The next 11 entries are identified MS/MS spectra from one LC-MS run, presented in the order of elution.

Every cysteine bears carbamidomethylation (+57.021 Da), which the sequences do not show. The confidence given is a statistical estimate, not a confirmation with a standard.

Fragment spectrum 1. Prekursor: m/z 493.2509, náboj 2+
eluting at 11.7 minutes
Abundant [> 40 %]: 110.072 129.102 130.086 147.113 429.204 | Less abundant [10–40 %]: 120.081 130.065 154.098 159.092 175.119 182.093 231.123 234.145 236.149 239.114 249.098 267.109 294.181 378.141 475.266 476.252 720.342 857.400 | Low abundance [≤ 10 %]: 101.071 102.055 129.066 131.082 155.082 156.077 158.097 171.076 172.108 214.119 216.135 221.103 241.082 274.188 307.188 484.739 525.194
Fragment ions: y1 +K (147.113); y6 (720.342); y7 +H (857.400); y7++ (429.204); y1-H2O (129.102); y1-NH3 (130.086); precursor-NH3++ (484.739); int HEEE (525.194); imm E (102.055); imm H (110.072)
Assignment: KHEEESVK
Probability: 90%
Also possible: none

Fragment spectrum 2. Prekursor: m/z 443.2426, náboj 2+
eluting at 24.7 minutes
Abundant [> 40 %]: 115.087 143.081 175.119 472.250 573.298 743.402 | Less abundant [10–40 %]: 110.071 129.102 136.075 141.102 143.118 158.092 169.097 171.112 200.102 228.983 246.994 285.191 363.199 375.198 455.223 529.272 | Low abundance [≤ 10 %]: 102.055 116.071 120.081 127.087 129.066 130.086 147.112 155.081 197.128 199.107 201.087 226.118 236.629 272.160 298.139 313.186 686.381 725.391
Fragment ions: y1 +R (175.119); y3 +AE (375.198); y4 +P (472.250); y4++ (236.629); y5 +T (573.298); y6 +L (686.381); y7 +G (743.402); b2 +AA (143.081); b3 +G (200.102); b4 +L (313.186); y1-NH3 (158.092); y4-NH3 (455.223); y7-H2O (725.391); y7-H2O++ (363.199); a2 (115.087); a4 (285.191); int AG (129.066); int PA-CO (141.102); int GL-CO (143.118); int PA (169.097); int GL (171.112); int TP (199.107); int AE (201.087); int GLT (272.160); int PAE (298.139); imm E (102.055)
Assignment: AAGLTPAER
Probability: 99%
Also possible: none

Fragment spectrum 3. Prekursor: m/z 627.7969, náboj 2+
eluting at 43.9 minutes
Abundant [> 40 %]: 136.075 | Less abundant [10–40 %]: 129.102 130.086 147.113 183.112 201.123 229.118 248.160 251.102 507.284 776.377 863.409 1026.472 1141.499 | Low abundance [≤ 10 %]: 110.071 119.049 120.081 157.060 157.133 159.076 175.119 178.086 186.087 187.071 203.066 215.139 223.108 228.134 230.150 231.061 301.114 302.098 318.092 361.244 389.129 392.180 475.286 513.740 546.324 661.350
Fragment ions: y1 +K (147.113); y2 +T (248.160); y3 +L (361.244); y4 +N (475.286); y5 +A (546.324); y6 +D (661.350); y7 +D (776.377); y8 +S (863.409); y9 +Y (1026.472); y9++ (513.740); y10 +D (1141.499); b2 +ID (229.118); b3 +Y (392.180); y1-H2O (129.102); y1-NH3 (130.086); y2-H2O (230.150); a2 (201.123); int DA-CO (159.076); int AN (186.087); int DA (187.071); int SD (203.066); int LT (215.139); int YS-CO (223.108); int NL (228.134); int DD (231.061); int YS (251.102); int DAN (301.114); int DDA (302.098); int SDD (318.092); int SDDA (389.129); imm Y (136.075)
Assignment: IDYSDDANLTK
Probability: 99%
Also possible: none

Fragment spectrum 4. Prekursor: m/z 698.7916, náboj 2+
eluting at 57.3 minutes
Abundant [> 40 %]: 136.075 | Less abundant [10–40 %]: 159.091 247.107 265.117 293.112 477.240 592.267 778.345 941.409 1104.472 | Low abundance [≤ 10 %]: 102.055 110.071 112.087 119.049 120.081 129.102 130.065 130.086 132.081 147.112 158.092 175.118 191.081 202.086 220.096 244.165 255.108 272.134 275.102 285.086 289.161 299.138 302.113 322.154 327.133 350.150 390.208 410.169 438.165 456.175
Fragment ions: y1 +R (175.118); y2 +N (289.161); y3 +T (390.208); y4 +S (477.240); y5 +D (592.267); y6 +W (778.345); y7 +Y (941.409); y8 +Y (1104.472); b2 +EY (293.112); b3 +Y (456.175); y1-NH3 (158.092); y2-NH3 (272.134); b2-H2O (275.102); b3-H2O (438.165); a1 (102.055); a2 (265.117); int YY-CO (299.138); int WD (302.113); int YW-CO (322.154); int YY (327.133); int YW (350.150); imm R-NH3 (112.087); imm Y (136.075); imm W (159.091)
Assignment: EYYYWDSTNR
Probability: 99%
Also possible: none

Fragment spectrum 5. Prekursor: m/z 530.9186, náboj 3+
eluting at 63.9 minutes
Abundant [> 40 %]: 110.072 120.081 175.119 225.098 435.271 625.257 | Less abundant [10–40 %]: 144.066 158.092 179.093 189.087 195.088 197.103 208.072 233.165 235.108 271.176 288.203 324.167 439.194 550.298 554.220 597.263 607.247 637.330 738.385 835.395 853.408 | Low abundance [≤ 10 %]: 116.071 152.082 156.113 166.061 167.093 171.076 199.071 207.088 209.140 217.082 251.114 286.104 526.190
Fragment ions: y1 +R (175.119); y2 +I (288.203); y3 +F (435.271); y4 +D (550.298); y5 +S (637.330); y6 +T (738.385); y7 +D (853.408); b2 +SH (225.098); b3 +V (324.167); b4 +D (439.194); b5 +D (554.220); b6 +A (625.257); y1-NH3 (158.092); y2-NH3 (271.176); y7-H2O (835.395); b2-H2O (207.088); b6-H2O (607.247); a2 (197.103); a6 (597.263); int TS-H2O (171.076); int TS (189.087); int DT-H2O (199.071); int DT (217.082); imm H (110.072); imm F (120.081)
Assignment: SHVDDAIDTSDFIR
Probability: 99%
Also possible: none

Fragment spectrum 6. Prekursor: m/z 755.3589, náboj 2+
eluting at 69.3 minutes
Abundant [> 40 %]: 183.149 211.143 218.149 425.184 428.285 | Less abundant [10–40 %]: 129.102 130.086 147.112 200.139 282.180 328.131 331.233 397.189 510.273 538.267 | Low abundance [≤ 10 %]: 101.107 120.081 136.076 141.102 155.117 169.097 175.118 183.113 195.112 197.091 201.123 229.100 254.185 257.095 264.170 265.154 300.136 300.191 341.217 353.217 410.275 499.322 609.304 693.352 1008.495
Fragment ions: y1 +R (175.118); y5 (693.352); y8 +SDL (1008.495); a2 (129.102); imm F (120.081)
Assignment: VGEDTSDLFIEER
Probability: 90%
Also possible: none

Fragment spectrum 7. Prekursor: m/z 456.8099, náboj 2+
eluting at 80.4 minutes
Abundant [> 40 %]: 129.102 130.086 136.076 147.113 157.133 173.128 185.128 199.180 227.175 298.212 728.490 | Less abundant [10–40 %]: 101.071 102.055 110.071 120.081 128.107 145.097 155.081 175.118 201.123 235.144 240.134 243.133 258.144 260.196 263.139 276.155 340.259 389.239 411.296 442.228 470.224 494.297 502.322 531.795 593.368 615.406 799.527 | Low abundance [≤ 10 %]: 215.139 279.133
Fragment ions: y1 +K (147.113); y2 +E (276.155); y3 +I (389.239); y4 +L (502.322); y5 +L (615.406); y6 +L (728.490); y7 +A (799.527); b2 +LA (185.128); b3 +L (298.212); b4 +L (411.296); y1-H2O (129.102); y1-NH3 (130.086); y2-H2O (258.144); a2 (157.133); int LL-CO (199.180); int IE-CO (215.139); int LL (227.175); int IE (243.133); int LLL (340.259); imm E (102.055)
Assignment: LALLLIEK
Probability: 99%
Also possible: none

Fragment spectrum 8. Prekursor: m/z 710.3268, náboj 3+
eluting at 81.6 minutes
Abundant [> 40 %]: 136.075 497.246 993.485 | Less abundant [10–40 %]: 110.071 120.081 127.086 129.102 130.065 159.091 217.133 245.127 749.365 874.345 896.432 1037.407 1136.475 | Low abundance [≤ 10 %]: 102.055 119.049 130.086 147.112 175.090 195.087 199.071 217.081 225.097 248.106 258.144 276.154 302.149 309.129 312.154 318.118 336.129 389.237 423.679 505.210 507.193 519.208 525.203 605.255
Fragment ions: y1 +K (147.112); y2 +E (276.154); y3 +I (389.237); y7 (749.365); y8 +F (896.432); y9 +P (993.485); y9++ (497.246); b2 +ES (217.081); b5 +HGN (525.203); b7 +WY (874.345); b8 +Y (1037.407); b8++ (519.208); b9 +V (1136.475); y1-H2O (129.102); y1-NH3 (130.086); y2-H2O (258.144); b2-H2O (199.071); b3-H2O (336.129); b5-H2O (507.193); a1 (102.055); int HG (195.087); int PF-CO (217.133); int SH (225.097); int PF (245.127); int PFG (302.149); int HGN (309.129); int PFGSSE (605.255); imm H (110.071); imm F (120.081); imm Y (136.075); imm W (159.091)
Assignment: ESHGNWYYVPFGSSEIEK
Probability: 99%
Also possible: none

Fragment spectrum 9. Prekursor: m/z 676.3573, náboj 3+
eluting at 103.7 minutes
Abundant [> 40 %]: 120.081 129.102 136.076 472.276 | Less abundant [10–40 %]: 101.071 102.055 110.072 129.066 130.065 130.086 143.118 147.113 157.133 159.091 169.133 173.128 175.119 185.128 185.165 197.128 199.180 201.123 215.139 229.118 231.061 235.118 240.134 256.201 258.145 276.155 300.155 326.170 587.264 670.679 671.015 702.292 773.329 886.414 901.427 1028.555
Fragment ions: y1 +K (147.113); y2 +E (276.155); y4 +PV (472.276); y9 (1028.555); b5 (587.264); b6 +D (702.292); b7 +A (773.329); b8 +L (886.414); y1-H2O (129.102); y1-NH3 (130.086); y2-H2O (258.145); precursor-NH3+++ (670.679); int LDA (300.155); int PVE (326.170); imm E (102.055); precursor-NH3+++ isotope (671.015)
Assignment: KDDDLDALLADLEKPVEK
Probability: 90%
Also possible: none

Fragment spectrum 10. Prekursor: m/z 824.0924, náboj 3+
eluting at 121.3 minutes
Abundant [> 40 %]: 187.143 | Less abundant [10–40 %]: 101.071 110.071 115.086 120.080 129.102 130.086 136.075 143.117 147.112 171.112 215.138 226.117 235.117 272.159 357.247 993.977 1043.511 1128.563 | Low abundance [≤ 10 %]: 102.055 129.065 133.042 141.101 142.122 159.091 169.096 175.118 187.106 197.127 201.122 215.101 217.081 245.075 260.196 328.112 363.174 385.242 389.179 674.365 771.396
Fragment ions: y1 +K (147.112); y2 +I (260.196); y3++ +I (187.143); y17++ (993.977); y18++ +V (1043.511); y20++ +GI (1128.563); b2 +TI (215.138); b3 +G (272.159); b4 +I (385.242); y1-H2O (129.102); y1-NH3 (130.086); b2-H2O (197.127); a4 (357.247); int IG-CO (143.117); int IG (171.112); int VD-CO (187.106); int VD (215.101); int DE-CO (217.081); int PH (235.117); int DE (245.075); int PHQ (363.174); imm Q (101.071); imm E (102.055); imm H (110.071); imm F (120.080); imm C(cam) (133.042)
Assignment: TIGIVDETTGCFPHQLQAEIIK
Probability: 90%
Also possible: none

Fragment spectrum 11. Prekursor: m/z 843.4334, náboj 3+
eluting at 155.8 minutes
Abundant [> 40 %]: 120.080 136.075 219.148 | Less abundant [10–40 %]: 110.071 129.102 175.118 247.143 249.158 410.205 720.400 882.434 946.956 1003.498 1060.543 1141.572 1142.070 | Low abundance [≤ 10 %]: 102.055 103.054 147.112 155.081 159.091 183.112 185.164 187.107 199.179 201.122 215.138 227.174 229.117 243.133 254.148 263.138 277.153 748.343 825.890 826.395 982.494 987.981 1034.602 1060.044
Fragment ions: y1 +R (175.118); y6 (720.400); y8 +FD (982.494); y14++ (825.890); y15++ +L (882.434); y16++ +E (946.956); y17++ +L (1003.498); y18++ +L (1060.044); y19++ +Y (1141.572); b2 +FV (247.143); b3 +Y (410.205); b8 (1034.602); a2 (219.148); int PG (155.081); int LL-CO (199.179); int LD-CO (201.122); int LE-CO (215.138); int LL (227.174); int LD (229.117); int LE (243.133); int YL-CO (249.158); int VY (263.138); int YL (277.153); imm E (102.055); imm F (120.080); imm Y (136.075); y14++ isotope (826.395); y18++ isotope (1060.543); y19++ isotope (1142.070)
Assignment: FVYLLELRPGENDFDGFLLDR
Probability: 99%
Also possible: none

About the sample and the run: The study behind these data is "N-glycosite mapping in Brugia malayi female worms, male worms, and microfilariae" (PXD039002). The specimen is from Brugia malayi. Recorded for this sample: material: microfilariae; time: microfilariae; treatment: PNGase F deglycosylation in 18O water; extract: total tryptic peptides (no enrichment). The protease here was trypsin. Precursors were fragmented using HCD; instrument: Q Exactive.